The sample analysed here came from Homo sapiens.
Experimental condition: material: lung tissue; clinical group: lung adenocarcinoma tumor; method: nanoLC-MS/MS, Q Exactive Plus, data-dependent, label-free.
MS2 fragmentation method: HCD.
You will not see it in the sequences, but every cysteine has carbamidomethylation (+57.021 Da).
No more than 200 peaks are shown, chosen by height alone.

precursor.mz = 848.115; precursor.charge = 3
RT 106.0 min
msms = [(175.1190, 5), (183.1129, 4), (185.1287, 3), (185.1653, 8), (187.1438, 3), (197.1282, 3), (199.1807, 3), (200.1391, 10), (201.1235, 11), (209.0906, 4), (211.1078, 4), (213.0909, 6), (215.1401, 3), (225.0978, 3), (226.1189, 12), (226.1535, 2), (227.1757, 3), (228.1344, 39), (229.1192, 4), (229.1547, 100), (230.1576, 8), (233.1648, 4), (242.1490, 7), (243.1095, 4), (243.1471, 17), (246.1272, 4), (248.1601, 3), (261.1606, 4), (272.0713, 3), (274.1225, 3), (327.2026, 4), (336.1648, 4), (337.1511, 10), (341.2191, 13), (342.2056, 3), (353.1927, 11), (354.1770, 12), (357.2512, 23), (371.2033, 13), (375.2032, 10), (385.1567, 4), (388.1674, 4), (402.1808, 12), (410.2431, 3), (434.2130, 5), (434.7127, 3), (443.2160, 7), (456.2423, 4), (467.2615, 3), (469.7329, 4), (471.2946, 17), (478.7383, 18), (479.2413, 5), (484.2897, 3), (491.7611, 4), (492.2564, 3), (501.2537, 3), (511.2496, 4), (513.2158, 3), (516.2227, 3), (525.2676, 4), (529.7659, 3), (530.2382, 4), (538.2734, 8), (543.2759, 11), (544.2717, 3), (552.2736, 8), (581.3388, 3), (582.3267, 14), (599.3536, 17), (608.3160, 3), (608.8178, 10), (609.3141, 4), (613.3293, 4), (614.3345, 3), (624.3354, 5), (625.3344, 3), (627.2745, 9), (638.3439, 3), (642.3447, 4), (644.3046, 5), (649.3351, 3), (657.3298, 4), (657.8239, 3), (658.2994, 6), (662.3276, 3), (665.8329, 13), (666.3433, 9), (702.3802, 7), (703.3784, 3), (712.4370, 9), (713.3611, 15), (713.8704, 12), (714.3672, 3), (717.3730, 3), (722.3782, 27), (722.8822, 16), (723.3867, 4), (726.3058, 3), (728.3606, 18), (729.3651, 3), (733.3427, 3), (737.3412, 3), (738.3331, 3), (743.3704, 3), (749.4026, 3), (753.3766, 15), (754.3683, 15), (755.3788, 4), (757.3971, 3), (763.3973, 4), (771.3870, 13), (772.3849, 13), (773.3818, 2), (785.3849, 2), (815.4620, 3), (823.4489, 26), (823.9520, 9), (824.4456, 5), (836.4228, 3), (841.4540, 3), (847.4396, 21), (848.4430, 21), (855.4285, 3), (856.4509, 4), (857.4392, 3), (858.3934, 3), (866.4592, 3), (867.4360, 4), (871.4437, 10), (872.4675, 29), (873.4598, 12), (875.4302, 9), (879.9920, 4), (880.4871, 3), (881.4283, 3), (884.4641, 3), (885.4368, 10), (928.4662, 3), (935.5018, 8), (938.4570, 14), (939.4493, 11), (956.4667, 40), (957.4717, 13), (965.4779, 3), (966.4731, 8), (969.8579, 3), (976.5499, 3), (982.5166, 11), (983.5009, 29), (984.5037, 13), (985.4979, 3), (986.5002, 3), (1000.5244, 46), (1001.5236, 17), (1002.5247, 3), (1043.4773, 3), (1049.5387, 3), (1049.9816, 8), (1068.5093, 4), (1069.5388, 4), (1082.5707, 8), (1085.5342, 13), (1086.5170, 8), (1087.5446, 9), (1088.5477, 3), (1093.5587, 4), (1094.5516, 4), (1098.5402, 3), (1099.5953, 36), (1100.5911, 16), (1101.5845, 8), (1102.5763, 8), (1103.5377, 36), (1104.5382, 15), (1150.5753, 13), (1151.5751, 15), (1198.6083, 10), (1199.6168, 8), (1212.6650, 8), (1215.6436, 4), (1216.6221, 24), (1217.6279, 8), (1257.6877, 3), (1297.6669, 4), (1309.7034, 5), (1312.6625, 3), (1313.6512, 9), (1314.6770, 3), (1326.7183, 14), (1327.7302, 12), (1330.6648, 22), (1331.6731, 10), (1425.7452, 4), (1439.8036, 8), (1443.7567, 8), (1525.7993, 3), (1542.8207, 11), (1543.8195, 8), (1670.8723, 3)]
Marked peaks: 229.15 [y2]; 357.25 [y3]; 471.29 [y4]; 599.35 [y5]; 712.44 [y6]; 872.47 [y7]; 1000.52 [y8]; 1099.60 [y9]; 1212.67 [y10]; 1326.72 [y11]; 1439.80 [y12]; 229.12 [b2]; 642.34 [b6]; 771.39 [b7]; 885.44 [b8]; 443.22 [b8(2+)]; 956.47 [b9]; 478.74 [b9(2+)]; 1103.54 [b10]; 552.27 [b10(2+)]; 1216.62 [b11]; 608.82 [b11(2+)]; 1330.66 [b12]; 665.83 [b12(2+)]; 1443.76 [b13]; 722.38 [b13(2+)]; 1542.82 [b14]; 1670.87 [b15]; 1093.56 [b19(2+)]; 582.33 [y5-NH3]; 855.43 [y7-NH3]; 983.50 [y8-NH3]; 492.26 [y8-NH3(2+)]; 1082.57 [y9-NH3]; 1309.70 [y11-NH3]; 211.11 [b2-H2O]; 511.25 [b5-H2O]; 624.34 [b6-H2O]; 753.38 [b7-H2O]; 754.37 [b7-NH3]; 434.21 [b8-H2O(2+)]; 938.46 [b9-H2O]; 469.73 [b9-H2O(2+)]; 1085.53 [b10-H2O]; 1086.52 [b10-NH3]; 1198.61 [b11-H2O]; 1312.66 [b12-H2O]; 1313.65 [b12-NH3]; 657.33 [b12-NH3(2+)]; 1425.75 [b13-H2O]; 1525.80 [b14-NH3]; 763.40 [b14-NH3(2+)]; 201.12 [a2]; 857.44 [a8]; 200.14 [int. LN-CO]; 226.15 [int. KP]; 228.13 [int. LN]; 233.16 [int. FL-CO]; 242.15 [int. IQ]; 243.11 [int. QN]; 243.15 [int. NK]; 246.13 [int. CI-CO]; 261.16 [int. FL]; 274.12 [int. CI]; 327.20 [int. NLV]; 341.22 [int. LNL]; 371.20 [int. QNK]; 375.20 [int. FLN]; 388.17 [int. VQC]; 402.18 [int. QCI]; 484.29 [int. IQNK]; 516.22 [int. CIQN]; 530.24 [int. QCIQ]; 230.16 [y2 M+1]; 434.71 [b8-H2O(2+) M+1]; 479.24 [b9(2+) M+1]; 609.31 [b11(2+) M+1]; 625.33 [b6-H2O M+1]; 722.88 [b13(2+) M+1]; 723.39 [b13(2+) M+2]; 957.47 [b9 M+1]; 984.50 [y8-NH3 M+1]; 1001.52 [y8 M+1]; 1002.52 [y8 M+2]; 1100.59 [y9 M+1]; 1104.54 [b10 M+1]; 1199.62 [b11-H2O M+1]; 1217.63 [b11 M+1]; 1327.73 [y11 M+1]; 1331.67 [b12 M+1]; 1543.82 [b14 M+1]
Leading candidate: EVKGDLENAFLNLVQCIQNKPL - confident, 99%
PTMs: only the fixed ones
Calculated mass: 2541.3261 Da
Share of listed intensity explained: 64%
Cleavages seen: 16 of 21
Protein match: Annexin A2 (ANXA2, P07355)
Residues: 247-268